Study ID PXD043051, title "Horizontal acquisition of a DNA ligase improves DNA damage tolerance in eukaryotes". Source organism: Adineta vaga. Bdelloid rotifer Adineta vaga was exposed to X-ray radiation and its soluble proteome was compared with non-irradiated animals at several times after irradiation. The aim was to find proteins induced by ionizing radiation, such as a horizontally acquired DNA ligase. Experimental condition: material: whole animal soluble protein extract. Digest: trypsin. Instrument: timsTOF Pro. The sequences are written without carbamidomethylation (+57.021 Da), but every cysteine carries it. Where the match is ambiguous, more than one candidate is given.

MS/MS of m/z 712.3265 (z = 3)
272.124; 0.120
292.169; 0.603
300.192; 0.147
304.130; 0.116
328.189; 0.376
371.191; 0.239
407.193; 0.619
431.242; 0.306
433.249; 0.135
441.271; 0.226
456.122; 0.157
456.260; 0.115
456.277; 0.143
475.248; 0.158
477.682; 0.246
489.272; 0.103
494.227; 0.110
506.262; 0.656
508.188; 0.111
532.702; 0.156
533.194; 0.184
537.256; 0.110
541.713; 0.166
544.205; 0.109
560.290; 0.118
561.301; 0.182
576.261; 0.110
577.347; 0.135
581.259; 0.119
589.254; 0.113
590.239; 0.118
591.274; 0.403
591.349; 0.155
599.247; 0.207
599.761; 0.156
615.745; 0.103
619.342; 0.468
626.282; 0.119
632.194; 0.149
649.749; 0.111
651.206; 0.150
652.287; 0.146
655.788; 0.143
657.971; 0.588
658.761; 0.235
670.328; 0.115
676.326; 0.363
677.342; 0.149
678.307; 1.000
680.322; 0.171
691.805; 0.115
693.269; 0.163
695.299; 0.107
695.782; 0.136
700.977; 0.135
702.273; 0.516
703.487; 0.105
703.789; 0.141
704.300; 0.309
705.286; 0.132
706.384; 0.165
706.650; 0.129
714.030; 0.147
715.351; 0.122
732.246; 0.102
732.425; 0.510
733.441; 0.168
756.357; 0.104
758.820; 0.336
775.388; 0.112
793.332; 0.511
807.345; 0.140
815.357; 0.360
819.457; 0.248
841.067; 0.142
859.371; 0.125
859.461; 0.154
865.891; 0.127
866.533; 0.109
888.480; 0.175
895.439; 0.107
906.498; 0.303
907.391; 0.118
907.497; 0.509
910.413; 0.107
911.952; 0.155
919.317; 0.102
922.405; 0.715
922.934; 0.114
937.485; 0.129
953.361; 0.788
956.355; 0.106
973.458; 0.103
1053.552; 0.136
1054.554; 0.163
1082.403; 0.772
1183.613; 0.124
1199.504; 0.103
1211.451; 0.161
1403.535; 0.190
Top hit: YKDVILSSFECDSCHFK (0.99)
Molecular formula: C94H139N23O30S2 | Theoretical neutral mass: 2133.9500 Da | Precursor error: +3.6 ppm | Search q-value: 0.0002 | Order taken from the database: H15-K17
Peaks accounted for: y3 = 431.242 | y4 = 591.274 | y5 = 678.307 | y6 = 793.332 | y7 = 953.361 | y8 = 1082.403 | y8^2+ = 541.713 | y10^2+ = 658.761 | y11 = 1403.535 | y11^2+ = 702.273 | y12^2+ = 758.820 | y13^2+ = 815.357 | y15^2+ = 922.405 | y16^3+ = 657.971 | b2 = 292.169 | b3 = 407.193 | b4 = 506.262 | b5 = 619.342 | b6 = 732.425 | b7 = 819.457 | b8 = 906.498 | b9 = 1053.552 | y8-H2O^2+ = 532.702 | y8-NH3^2+ = 533.194 | y9-H2O = 1211.451 | y10-H2O^2+ = 649.749 | y11-H2O^2+ = 693.269 | b8-H2O = 888.480 | a5 = 591.349 | p-NH3^3+ = 706.650 | internal-DVI = 328.189 | internal-DVIL = 441.271 | b9 iso1 = 1054.554